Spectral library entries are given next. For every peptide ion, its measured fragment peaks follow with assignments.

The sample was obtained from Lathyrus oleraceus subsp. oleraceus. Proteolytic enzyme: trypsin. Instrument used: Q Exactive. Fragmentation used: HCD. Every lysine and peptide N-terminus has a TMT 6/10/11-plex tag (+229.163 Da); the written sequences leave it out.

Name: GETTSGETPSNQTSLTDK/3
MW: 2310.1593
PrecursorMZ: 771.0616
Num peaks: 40
110.072 9
157.097 11 internal PS-CO
167.082 11 internal PS-H2O
185.092 15 internal PS
188.160 7
213.087 11
226.082 11
230.170 100 intact tag
243.109 8 internal NQ
281.124 14 internal PSN-H2O
287.192 10 b1
299.135 16 internal PSN
316.162 9
358.228 16
376.276 94 y1
388.240 11 a2
410.166 7
416.234 25 b2
427.194 12 internal PSNQ
457.297 9
489.286 8 a3
491.303 41 y2
517.282 22 b3
574.304 12
590.334 11 a4
592.350 69 y3
618.329 28 b4
677.366 11 a5
687.353 9 b5-H2O
705.362 27 b5
705.435 24 y4
762.382 34 b6
792.467 31 y5
863.433 28 a7
891.425 67 b7
893.517 16 y6
948.446 16
964.482 13 a8
974.463 13 b8-H2O
992.474 36 b8
Est. probability: 99%

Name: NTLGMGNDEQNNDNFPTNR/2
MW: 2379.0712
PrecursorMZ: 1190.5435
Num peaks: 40
112.087 9 immonium R-NH3
120.081 8 immonium F
158.092 9 y1-NH3
171.113 8 internal LG
173.150 16
175.119 30 y1
186.153 13
188.160 9
199.108 8 internal PT
230.170 100 intact tag
255.109 7
272.135 12 y2-NH3
289.162 12 y2
295.140 9
316.218 24 a1
344.212 61 b1
376.276 9
401.234 20
417.266 43 a2
445.261 75 b2
453.209 7
470.236 31 y4-NH3
487.263 36 y4
489.359 8
514.318 9
530.352 18 a3
558.344 24 b3
573.309 11
615.367 52 b4
617.303 8 y5-NH3
618.401 8
634.331 12 y5
702.348 9
718.413 9 a5
731.348 12 y6-NH3
733.430 9
746.409 11 b5
748.374 45 y6
1032.496 11 b8
1349.582 7
Est. probability: 99%

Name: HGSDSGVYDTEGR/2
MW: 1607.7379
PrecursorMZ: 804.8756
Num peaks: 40
110.071 7 immonium H
112.087 6 immonium R-NH3
116.071 5
136.076 15 immonium Y
158.092 14 y1-NH3
172.108 7
173.150 15
175.119 25 y1
175.156 6
186.153 10
188.159 9
215.114 14 y2-NH3
230.170 100 intact tag
231.098 8 internal TE
232.140 46 y2
339.234 21 a1
361.182 7 y3
362.134 6
367.229 21 b1
385.685 14 b6 2+
418.204 8
421.455 5
447.310 5
462.230 59 y4
483.290 5 a3
552.504 6
560.231 7 y5-NH3
608.296 5 b4-H2O
626.308 19 b4
770.361 21 b6
841.437 12 a7
847.713 5
869.431 12 b7
983.441 22 y9
1176.813 7
1185.501 6 y11
1242.526 9 y12
1453.634 9
1454.626 9
1459.310 7
Est. probability: 99%

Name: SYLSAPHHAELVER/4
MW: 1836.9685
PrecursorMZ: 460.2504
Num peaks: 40
110.072 100 immonium H
136.076 17 immonium Y
158.092 6 y1-NH3
158.613 9
162.102 8
166.061 22
173.149 8
175.119 39 y1
181.108 8 internal HA-CO
201.087 9 internal AE
207.124 20 internal PH-CO
209.103 20 internal HA
230.170 53 intact tag
235.119 50 internal PH
258.098 9
269.124 7
275.125 13 internal HH
287.135 7 y2-NH3
289.207 21 a1
299.192 8
304.161 14 y2
314.171 8 internal AEL
317.202 83 b1
320.135 12 internal HAE-H2O
338.145 7 internal HAE
376.275 11
403.230 12 y3
427.230 18 y7 2+
452.271 44 a2
462.255 11 b2-H2O
480.265 94 b2
495.759 7 y8 2+
516.314 21 y4
565.356 8 a3
593.349 21 b3
645.354 13 y5
662.371 19 b4-H2O
680.381 12 b4
716.394 45 y6
853.452 43 y7
Est. probability: 99%